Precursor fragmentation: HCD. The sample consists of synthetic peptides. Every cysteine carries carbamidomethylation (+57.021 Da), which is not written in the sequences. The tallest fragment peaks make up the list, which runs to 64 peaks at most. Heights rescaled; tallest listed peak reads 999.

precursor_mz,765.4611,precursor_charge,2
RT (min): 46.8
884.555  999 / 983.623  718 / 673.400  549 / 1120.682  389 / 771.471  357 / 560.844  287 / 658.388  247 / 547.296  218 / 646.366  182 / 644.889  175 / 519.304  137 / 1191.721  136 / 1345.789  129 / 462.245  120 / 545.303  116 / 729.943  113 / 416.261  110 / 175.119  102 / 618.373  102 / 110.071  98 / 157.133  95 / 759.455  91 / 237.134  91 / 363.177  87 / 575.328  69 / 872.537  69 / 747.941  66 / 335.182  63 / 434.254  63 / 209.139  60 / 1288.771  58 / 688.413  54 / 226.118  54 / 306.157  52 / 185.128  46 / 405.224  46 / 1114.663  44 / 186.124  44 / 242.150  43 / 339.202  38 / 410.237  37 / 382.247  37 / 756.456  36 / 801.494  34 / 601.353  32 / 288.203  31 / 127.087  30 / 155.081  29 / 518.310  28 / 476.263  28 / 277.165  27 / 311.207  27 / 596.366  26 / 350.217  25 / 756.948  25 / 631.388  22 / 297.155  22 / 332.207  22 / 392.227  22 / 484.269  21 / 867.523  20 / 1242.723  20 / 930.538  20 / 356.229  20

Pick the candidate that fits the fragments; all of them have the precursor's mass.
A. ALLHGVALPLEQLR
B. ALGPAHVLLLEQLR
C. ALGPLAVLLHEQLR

B, i.e. ALGPAHVLLLEQLR.

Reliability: 99%
Matched peaks:
| m/z | ion |
|---|---|
| 175.12 | y1 +R |
| 288.20 | y2 +L |
| 416.26 | y3 +Q |
| 545.30 | y4 +E |
| 658.39 | y5 +L |
| 771.47 | y6 +L |
| 884.56 | y7 +L |
| 983.62 | y8 +V |
| 1120.68 | y9 +H |
| 560.84 | y9++ |
| 1191.72 | y10 +A |
| 596.37 | y10++ |
| 1288.77 | y11 +P |
| 644.89 | y11++ |
| 1345.79 | y12 +G |
| 673.40 | y12++ |
| 729.94 | y13++ +L |
| 185.13 | b2 +AL |
| 242.15 | b3 +G |
| 339.20 | b4 +P |
| 410.24 | b5 +A |
| 547.30 | b6 +H |
| 646.37 | b7 +V |
| 759.46 | b8 +L |
| 872.54 | b9 +L |
| 1114.66 | b11 +LE |
| 1242.72 | b12 +Q |
| 867.52 | y7-NH3 |
| 392.23 | b5-H2O |
| 157.13 | a2 |
| 311.21 | a4 |
| 382.25 | a5 |
| 519.30 | a6 |
| 618.37 | a7 |
| 756.46 | parent-H2O++ |
| 756.95 | parent-NH3++ |
| 127.09 | internal GP-CO |
| 155.08 | internal GP |
| 209.14 | internal HV-CO |
| 226.12 | internal GPA |
| 237.13 | internal HV |
| 306.16 | internal PAH |
| 350.22 | internal HVL |
| 363.18 | internal GPAH |
| 405.22 | internal PAHV |
| 518.31 | internal PAHVL |
| 631.39 | internal PAHVLL |
| 110.07 | H immonium |